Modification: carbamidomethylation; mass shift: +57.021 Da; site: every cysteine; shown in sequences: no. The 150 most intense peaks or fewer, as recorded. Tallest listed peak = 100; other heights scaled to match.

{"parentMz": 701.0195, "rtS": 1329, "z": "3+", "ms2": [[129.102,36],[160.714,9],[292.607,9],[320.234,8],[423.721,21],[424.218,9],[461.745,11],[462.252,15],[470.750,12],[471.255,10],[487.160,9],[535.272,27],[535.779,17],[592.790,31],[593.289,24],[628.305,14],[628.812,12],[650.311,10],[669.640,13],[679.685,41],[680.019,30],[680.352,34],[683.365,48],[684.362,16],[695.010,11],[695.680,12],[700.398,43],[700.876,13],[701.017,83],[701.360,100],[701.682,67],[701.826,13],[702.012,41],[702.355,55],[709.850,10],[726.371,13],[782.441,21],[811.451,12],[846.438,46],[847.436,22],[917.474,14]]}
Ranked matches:
#1 RPVCGIKEEDAPVEM[+15.9949]NLK (good)
PTMs: oxidation on M15
Chemical formula: C88H149N25O30S2
Mass error: +1.1 ppm
Intensity explained: 59%
Bonds covered: 7 of 17
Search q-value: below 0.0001
Neutral mass: 2100.037 Da
Residues whose order the peaks leave open: R1-I6, P12-V13, E14-K18
Marked peaks: y(1)-H2O at 129.102; y(7)²⁺ at 423.721; b(8)-H2O²⁺ at 461.745; b(8)²⁺ at 470.750; b(8)²⁺+i at 471.255; b(9)²⁺ at 535.272; b(10)²⁺ at 592.790; b(10)²⁺+i at 593.289; b(11)²⁺ at 628.305; b(11)²⁺+i at 628.812; y(5) at 650.311; precursor-CH4SO³⁺ at 679.685; precursor-CH4SO³⁺+i at 680.019; precursor-CH4SO³⁺+2i at 680.352; b(6) at 683.365; b(6)+i at 684.362; precursor-H2O³⁺ at 695.010; precursor³⁺ at 701.017; y(12)²⁺ at 709.850; b(13)²⁺ at 726.371; y(7)-CH4SO at 782.441; b(7) at 811.451; y(7) at 846.438; y(7)+i at 847.436; y(8) at 917.474

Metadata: The material is from Caenorhabditis elegans. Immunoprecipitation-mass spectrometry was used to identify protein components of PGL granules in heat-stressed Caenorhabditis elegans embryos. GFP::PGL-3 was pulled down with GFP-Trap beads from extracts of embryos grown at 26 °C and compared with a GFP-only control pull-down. The sample: material: embryos; treatment: heat stress (26 °C); extract: GFP-Trap immunoprecipitation. Digestion of the proteins employed trypsin. Recorded with HCD fragmentation (instrument: Orbitrap Exploris 480).